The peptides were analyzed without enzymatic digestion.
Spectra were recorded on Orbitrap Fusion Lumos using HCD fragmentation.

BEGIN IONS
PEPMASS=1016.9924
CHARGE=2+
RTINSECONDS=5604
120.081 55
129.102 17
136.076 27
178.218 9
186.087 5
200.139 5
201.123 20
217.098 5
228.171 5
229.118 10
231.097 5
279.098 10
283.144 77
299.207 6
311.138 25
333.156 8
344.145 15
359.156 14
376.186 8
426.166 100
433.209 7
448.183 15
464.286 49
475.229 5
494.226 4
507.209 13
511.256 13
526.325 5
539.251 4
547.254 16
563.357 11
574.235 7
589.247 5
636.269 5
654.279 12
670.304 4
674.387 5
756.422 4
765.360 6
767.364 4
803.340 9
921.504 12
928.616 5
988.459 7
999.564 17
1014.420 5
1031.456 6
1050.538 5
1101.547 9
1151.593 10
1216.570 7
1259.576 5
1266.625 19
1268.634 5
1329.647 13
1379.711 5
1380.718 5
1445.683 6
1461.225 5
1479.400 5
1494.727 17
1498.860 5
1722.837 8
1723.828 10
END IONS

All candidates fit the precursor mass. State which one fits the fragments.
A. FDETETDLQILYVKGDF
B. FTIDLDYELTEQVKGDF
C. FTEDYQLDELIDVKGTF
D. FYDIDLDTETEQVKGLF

The answer is D, FYDIDLDTETEQVKGLF. Matched b and y ions: 0 for A, 0 for B, 0 for C and 14 for D.

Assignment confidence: 0.99
Peak assignments:
120.081,immonium F
136.076,immonium Y
201.123,DI-CO internal
228.171,VK internal
229.118,DI internal
231.097,TE internal
279.098,YD internal
283.144,a2
299.207,KGL internal
311.138,b2
344.145,DID internal
359.156,TEQ internal
426.166,b3
464.286,y4
507.209,YDID internal
511.256,a4
539.251,b4
563.357,y5
636.269,b5-H2O
654.279,b5
674.387,y6-NH3
767.364,b6
921.504,y8
1050.538,y9
1151.593,y10
1266.625,y11
1379.711,y12
1380.718,y12 M+1
1494.727,y13
1722.837,y15
1723.828,y15 M+1